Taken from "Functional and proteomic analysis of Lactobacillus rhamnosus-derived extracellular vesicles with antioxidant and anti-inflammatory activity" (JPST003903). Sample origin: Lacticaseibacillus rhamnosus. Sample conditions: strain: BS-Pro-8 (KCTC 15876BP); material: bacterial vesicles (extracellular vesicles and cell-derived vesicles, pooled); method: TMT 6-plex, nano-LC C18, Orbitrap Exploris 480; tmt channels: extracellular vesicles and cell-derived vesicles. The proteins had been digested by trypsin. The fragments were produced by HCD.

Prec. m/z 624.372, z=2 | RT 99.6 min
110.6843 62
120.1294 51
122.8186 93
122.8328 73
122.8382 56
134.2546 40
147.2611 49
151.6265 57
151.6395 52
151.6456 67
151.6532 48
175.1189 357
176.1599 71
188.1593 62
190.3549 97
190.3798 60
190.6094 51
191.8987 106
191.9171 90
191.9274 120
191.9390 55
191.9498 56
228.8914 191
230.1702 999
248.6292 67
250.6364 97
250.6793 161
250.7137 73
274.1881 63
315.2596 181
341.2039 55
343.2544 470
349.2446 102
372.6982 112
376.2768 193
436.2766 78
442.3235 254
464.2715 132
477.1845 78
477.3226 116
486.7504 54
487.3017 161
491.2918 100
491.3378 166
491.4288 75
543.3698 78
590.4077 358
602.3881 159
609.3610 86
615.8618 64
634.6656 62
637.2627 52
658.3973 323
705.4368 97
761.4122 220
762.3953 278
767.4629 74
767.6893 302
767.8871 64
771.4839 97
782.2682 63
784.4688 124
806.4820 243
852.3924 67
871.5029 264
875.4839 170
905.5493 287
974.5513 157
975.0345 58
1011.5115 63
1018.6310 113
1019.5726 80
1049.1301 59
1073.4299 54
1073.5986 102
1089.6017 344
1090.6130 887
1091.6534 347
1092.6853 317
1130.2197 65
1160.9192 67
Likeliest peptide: [+229.1629]-FSPSNLVVR [confident, 99%]
Formula: C54[13C]4H95N14[15N]O15
Monoisotopic mass: 1246.7237 Da
Bond coverage: 6 of 8
Residues the ladder does not order: P3-N5
Identified fragments: y1 175.1189, y2 274.1881, y7 784.4688, y8 871.5029, b2 464.2715, b5 762.3953, b6 875.4839, b7 974.5513, a1 349.2446, a2 436.2766, prec-NH3(2+) 615.8618, tag ion 230.1702